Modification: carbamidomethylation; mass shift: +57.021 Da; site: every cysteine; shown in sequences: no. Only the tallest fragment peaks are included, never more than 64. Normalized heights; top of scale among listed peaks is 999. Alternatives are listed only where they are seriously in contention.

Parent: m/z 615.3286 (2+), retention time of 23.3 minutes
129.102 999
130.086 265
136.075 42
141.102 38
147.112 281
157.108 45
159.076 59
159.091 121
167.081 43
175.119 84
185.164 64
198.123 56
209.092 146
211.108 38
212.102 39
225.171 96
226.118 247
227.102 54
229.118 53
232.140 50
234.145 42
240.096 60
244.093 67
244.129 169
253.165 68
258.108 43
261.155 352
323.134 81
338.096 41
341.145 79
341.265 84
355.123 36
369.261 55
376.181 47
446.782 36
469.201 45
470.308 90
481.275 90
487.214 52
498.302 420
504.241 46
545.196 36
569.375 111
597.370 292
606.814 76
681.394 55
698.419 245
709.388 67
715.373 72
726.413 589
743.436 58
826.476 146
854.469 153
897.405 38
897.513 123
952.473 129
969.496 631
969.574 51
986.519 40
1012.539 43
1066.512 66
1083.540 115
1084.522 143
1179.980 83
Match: RIVEVEQDNK
Assignment confidence: 99%
Mods: none | Molecular formula: C51H88N16O19 | Mass error: +1.2 ppm | Explained intensity: 72% | Bonds covered: 7 of 9 | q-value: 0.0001 | Protein's organism: Homo sapiens | Order taken from the database: R1-V3
Annotated peaks: 129.102 = y1-H2O+; 969.496 = b8+; 726.413 = b6+; 498.302 = b4+; 261.155 = y2+; 597.370 = b5+; 147.112 = y1+; 130.086 = y1-NH3+; 698.419 = a6+; 244.129 = y2-NH3+; 854.469 = b7+; 826.476 = a7+; 952.473 = b8-NH3+; 1083.540 = b9+; 569.375 = a5+; 481.275 = b4-NH3+; 470.308 = a4+; 341.265 = a3+; 606.814 = precursor-NH3++; 253.165 = b2-NH3+; 709.388 = b6-NH3+; 244.093 = internal-QD; 1066.512 = b9-NH3+; 240.096 = internal-EQ-H2O; 369.261 = b3+; 229.118 = internal-VE; 487.214 = y4-NH3+; 376.181 = y3+; 504.241 = y4+; 258.108 = internal-EQ; 211.108 = internal-VE-H2O

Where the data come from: Species of origin: Homo sapiens. Sample conditions: strain: OCI-AML5; material: cells. The proteins were cleaved with trypsin. Peptides were fragmented with HCD and the spectra were recorded on Q Exactive HF.